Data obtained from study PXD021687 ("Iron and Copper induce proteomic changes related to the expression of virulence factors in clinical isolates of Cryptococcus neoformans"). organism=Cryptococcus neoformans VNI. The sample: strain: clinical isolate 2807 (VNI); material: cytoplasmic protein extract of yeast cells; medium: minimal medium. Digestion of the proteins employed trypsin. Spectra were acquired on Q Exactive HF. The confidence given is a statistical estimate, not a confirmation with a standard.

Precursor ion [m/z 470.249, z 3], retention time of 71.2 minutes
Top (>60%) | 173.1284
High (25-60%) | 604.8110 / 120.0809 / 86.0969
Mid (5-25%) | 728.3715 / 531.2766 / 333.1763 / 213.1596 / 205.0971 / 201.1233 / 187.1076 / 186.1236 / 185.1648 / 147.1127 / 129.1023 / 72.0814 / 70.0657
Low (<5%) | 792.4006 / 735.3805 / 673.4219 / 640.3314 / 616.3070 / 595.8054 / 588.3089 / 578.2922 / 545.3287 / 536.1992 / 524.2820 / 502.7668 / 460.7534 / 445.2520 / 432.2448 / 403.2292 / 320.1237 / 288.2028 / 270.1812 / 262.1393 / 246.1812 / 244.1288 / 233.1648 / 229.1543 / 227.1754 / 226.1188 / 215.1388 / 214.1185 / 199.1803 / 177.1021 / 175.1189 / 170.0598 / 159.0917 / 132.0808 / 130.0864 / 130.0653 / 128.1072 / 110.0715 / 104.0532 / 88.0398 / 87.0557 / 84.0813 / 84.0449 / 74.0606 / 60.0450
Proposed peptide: SLFGDTDKLVADK - 99%
Elemental formula: C62H101N15O22
Bond coverage: 10 of 12
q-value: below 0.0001
Protein's organism: Cryptococcus neoformans
Neutral mass: 1407.725 Da
Fragment ions: 147.11: y1 +K, 74.06: y1++, 262.14: y2 +D, 333.18: y3 +A, 432.24: y4 +V, 545.33: y5 +L, 673.42: y6 +K, 445.25: y8++ +TD, 502.77: y9++ +D, 531.28: y10++ +G, 604.81: y11++ +F, 201.12: b2 +SL, 129.10: y1-H2O, 130.09: y1-NH3, 244.13: y2-H2O, 595.81: y11-H2O++, 60.05: a1, 173.13: a2, 177.10: internal-FG-CO, 185.16: internal-LV-CO, 205.10: internal-FG, 213.16: internal-LV, 320.12: internal-FGD, 72.08: immonium V, 84.08: immonium K-NH3, 86.10: immonium L/I, 88.04: immonium D, 120.08: immonium F